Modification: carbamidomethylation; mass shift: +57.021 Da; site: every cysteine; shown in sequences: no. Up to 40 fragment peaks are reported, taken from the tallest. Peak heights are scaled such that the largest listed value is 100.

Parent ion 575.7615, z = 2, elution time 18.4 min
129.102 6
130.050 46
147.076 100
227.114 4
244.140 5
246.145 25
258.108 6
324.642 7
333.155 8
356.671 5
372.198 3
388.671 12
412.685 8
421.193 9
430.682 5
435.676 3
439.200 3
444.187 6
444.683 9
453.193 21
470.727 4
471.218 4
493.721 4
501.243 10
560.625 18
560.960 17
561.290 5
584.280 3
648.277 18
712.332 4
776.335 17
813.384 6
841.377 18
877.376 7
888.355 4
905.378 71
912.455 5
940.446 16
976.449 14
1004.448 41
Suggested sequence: SRQEM[+15.9949]QEVQ
Match confidence: secure, 99%
PTMs: oxidation on M5; Elemental formula: C44H75N15O19S; Precursor mass error: +0.0 ppm; Bond coverage: 7 of 8; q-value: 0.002; Protein: Heterogeneous nuclear ribonucleoproteins A2/B1 (HNRNPA2B1, P22626); Species: Homo sapiens; Observed mass: 1149.508 Da; Specificity: one end was not made by the enzyme; Order not fixed by the main ion series: S1-R2
Fragment matches:
130.050	y1-NH3
147.076	y1
227.114	b2-NH3
244.140	b2
246.145	y2
258.108	QE internal
324.642	b5++
372.198	b3
388.671	b6++
444.187	b7-H2O++
444.683	b7-NH3++
453.193	b7++
493.721	b8-H2O++
501.243	b4
584.280	b5-CH4SO
648.277	b5
712.332	b6-CH4SO
776.335	b6
841.377	b7-CH4SO
888.355	b7-NH3
905.378	b7
940.446	b8-CH4SO
976.449	a8
1004.448	b8

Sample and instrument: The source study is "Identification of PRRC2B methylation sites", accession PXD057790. Sample source (organism): Homo sapiens. Experimental condition: strain: HEK 293T; extract: chymotrypsin digest. Digestion enzyme: chymotrypsin. Instrument: Q Exactive, HCD.